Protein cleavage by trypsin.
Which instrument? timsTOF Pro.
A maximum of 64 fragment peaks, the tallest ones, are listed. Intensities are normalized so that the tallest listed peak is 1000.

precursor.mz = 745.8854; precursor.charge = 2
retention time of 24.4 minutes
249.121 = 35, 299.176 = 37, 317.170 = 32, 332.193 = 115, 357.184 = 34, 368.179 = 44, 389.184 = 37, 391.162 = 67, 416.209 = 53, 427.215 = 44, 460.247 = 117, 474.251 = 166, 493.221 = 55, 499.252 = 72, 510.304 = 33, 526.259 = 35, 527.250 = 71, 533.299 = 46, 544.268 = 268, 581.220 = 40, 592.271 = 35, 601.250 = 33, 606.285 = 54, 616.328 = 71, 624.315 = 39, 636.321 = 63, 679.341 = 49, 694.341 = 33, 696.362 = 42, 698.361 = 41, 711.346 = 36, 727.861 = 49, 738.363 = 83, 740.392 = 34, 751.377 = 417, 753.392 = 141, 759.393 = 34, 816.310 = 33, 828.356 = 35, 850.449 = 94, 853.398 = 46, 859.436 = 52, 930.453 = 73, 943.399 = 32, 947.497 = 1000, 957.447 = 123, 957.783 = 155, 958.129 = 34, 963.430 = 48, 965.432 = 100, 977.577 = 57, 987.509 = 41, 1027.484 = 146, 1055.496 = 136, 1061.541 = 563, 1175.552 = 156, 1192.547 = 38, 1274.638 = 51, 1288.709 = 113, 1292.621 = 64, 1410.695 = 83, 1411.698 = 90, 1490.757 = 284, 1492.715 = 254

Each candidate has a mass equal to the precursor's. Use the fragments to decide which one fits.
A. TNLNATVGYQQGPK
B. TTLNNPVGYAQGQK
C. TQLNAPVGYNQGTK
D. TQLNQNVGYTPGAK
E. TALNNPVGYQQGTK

(B)

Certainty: 99%
Explained peaks: y9 at 947.497, y10 at 1061.541, y7 at 751.377, p at 1490.757, b5 at 544.268, y9++ at 474.251, y4 at 460.247, y3 at 332.193, y8 at 850.449, y9-NH3 at 930.453, b5-NH3 at 527.250, y12-NH3++ at 636.321, b5-H2O at 526.259, b7 at 740.392, y6 at 694.341